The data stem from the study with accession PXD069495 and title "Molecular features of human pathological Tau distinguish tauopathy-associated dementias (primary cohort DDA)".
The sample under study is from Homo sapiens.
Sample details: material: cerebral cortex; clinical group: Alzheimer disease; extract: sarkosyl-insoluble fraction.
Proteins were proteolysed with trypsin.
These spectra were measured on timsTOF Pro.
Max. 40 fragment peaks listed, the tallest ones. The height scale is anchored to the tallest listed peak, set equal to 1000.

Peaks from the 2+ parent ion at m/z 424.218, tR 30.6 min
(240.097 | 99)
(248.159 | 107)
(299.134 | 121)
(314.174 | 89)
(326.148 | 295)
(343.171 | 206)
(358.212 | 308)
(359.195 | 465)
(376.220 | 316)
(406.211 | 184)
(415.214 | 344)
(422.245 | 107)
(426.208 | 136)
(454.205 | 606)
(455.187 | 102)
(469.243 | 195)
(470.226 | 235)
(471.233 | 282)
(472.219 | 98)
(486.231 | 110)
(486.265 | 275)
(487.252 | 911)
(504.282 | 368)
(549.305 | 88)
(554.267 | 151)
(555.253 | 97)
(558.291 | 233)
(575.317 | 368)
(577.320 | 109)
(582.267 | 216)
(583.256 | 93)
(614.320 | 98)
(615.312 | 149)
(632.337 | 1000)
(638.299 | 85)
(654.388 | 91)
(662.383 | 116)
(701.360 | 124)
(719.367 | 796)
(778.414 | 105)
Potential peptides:
1. QSGAQQTK (secure)
Modifications: none | Molecular formula: C33H58N12O14 | Share of listed intensity explained: 74% | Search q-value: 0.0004 | Protein match: Septin-11 (SEPTIN11, Q9NVA2) | Location: 411-418 | Taxon: Homo sapiens | Residues whose order the peaks leave open: T7-K8
Assignments: 632.337 y6 | 487.252 y4-NH3 | 719.367 y7 | 454.205 b5-H2O | 359.195 y3-NH3 | 504.282 y4 | 575.317 y5 | 415.214 precursor-H2O²⁺ | 376.220 y3 | 358.212 y3-H2O | 326.148 b4-H2O | 486.265 y4-H2O | 558.291 y5-NH3 | 582.267 b6-H2O | 615.312 y6-NH3 | 701.360 y7-H2O | 248.159 y2 | 455.187 b5-NH3 | 472.219 b5 | 614.320 y6-H2O | 583.256 b6-NH3